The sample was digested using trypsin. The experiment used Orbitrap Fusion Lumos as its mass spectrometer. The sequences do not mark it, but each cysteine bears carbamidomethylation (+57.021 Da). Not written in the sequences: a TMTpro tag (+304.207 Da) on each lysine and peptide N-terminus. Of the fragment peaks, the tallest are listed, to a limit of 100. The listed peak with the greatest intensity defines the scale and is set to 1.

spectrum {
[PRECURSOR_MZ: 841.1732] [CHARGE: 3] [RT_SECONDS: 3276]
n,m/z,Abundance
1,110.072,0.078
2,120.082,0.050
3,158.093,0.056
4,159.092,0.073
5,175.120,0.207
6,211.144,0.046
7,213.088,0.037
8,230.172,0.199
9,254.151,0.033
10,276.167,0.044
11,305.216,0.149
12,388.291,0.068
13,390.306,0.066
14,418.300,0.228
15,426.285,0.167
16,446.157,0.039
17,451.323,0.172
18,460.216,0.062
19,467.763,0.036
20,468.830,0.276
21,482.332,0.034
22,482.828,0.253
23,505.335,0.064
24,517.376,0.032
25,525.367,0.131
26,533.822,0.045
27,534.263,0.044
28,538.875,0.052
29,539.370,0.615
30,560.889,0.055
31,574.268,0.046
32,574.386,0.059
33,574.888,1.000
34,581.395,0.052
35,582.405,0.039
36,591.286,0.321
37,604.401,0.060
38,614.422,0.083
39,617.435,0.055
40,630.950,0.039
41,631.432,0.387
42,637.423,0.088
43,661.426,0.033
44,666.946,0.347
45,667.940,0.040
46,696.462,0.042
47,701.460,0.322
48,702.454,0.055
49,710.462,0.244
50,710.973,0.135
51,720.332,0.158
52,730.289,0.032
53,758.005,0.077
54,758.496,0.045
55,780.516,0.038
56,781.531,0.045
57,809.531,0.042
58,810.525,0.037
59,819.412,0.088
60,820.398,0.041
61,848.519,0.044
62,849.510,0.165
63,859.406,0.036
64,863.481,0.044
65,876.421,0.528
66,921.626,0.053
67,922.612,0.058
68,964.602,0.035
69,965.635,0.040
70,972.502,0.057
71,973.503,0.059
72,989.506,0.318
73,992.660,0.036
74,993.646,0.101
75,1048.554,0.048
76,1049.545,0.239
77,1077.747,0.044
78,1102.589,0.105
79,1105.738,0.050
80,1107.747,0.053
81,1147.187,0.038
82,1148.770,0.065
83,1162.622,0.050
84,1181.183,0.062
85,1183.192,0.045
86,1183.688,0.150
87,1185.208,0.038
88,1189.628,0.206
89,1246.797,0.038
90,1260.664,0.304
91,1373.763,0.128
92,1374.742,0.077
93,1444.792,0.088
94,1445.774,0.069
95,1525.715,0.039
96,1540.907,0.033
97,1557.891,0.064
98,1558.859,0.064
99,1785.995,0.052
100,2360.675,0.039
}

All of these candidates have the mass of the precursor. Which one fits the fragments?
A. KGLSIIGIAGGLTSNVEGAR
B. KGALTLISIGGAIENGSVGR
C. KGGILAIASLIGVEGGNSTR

Final answer: C, KGGILAIASLIGVEGGNSTR.

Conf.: high
Peak labels: 158.093 is y1-NH3; 175.120 is y1; 276.167 is y2; 305.216 is cleaved tag; 426.285 is b3++; 460.216 is y4-NH3; 482.828 is b4++; 534.263 is y5; 539.370 is b5++; 574.268 is y6-NH3; 574.888 is b6++; 591.286 is y6; 631.432 is b7++; 666.946 is b8++; 701.460 is b9-H2O++; 710.462 is b9++; 720.332 is y7; 758.005 is b10-H2O++; 758.496 is b10-NH3++; 819.412 is y8; 859.406 is y9-NH3; 876.421 is y9; 989.506 is y10; 1077.747 is b5; 1102.589 is y11; 1148.770 is b6; 1189.628 is y12; 1260.664 is y13; 1373.763 is y14; 1444.792 is y15
Another precursor seems to contribute: ISVGSDADLVIWDPDSVK (3+), giving 451.323 is y1; 505.335 is b2; 604.401 is b3; 637.423 is y3; 661.426 is b4; 849.510 is y5; 863.481 is b6; 1049.545 is b8